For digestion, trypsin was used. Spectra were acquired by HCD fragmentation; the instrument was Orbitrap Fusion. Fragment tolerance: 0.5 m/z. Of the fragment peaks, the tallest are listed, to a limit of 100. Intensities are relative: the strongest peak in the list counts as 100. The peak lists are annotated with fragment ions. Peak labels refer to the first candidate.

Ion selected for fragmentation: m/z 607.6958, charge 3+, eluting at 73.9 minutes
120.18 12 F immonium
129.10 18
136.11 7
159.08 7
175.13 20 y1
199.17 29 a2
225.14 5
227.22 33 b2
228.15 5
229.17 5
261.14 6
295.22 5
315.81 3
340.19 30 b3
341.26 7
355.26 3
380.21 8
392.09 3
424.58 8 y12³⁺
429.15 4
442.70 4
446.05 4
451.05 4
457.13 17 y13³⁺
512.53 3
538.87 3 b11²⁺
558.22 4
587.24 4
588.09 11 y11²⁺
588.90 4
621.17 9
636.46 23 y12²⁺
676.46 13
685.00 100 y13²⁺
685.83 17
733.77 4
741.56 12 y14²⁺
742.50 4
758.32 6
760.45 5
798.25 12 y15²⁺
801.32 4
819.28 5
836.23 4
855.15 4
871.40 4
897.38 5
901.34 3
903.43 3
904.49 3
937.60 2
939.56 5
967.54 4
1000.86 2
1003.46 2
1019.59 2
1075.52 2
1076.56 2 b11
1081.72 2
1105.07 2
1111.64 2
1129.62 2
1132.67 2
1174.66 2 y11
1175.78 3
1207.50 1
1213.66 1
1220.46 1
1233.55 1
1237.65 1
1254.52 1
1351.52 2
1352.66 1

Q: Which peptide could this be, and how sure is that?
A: LLLLPPPSASSAFRVPR [0.99]

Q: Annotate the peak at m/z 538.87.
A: The ion observed at m/z 538.87 is b11²⁺. It represents the first 11 residues (LLLLPPPSASS), charge 2+.